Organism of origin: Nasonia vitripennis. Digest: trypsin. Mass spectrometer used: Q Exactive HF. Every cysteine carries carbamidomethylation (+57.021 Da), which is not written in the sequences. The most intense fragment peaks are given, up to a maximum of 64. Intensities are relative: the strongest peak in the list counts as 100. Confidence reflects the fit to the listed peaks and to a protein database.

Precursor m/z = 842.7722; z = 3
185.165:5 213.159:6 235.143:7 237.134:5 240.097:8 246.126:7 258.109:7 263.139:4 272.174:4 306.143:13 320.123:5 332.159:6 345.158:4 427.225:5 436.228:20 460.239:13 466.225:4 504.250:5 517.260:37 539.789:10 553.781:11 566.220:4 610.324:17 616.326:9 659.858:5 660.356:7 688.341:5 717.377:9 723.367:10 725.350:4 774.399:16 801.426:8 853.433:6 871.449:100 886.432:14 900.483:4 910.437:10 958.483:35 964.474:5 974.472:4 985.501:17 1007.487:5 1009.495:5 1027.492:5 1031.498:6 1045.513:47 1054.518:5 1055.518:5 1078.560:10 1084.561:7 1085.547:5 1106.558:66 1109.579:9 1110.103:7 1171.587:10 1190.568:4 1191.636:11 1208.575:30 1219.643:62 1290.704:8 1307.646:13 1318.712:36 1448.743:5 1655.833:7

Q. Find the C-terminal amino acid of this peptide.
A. Lysine, K.

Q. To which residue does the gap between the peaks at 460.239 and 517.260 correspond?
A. For a gap of 57.021, the match is glycine (G), with residue mass 57.021.

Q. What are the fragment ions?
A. y4+ (460.239) | y5+ (517.260) | y6+ (616.326) | y7+ (717.377) | y8+ (774.399) | y9+ (871.449) | y9++ (436.228) | y10+ (958.483) | y11+ (1045.513) | y12+ (1208.575) | y13+ (1307.646) | b3+ (306.143) | b8+ (910.437) | b9+ (1007.487) | b9++ (504.250) | b10+ (1106.558) | b10++ (553.781) | b11+ (1219.643) | b11++ (610.324) | b12+ (1318.712) | b12++ (659.858) | b15+ (1655.833) | y9-H2O+ (853.433) | y9-H2O++ (427.225) | y11-H2O+ (1027.492) | y12-H2O+ (1190.568) | a10+ (1078.560) | internal-VI-CO (185.165) | internal-VI (213.159) | internal-VY-CO (235.143) | internal-VY (263.139) | b12++ isotope (660.356)

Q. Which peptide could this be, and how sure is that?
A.
1. AAYLGYRDPVIVYSSPGTVGPSEK	probable

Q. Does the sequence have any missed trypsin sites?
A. missed=1; after R7.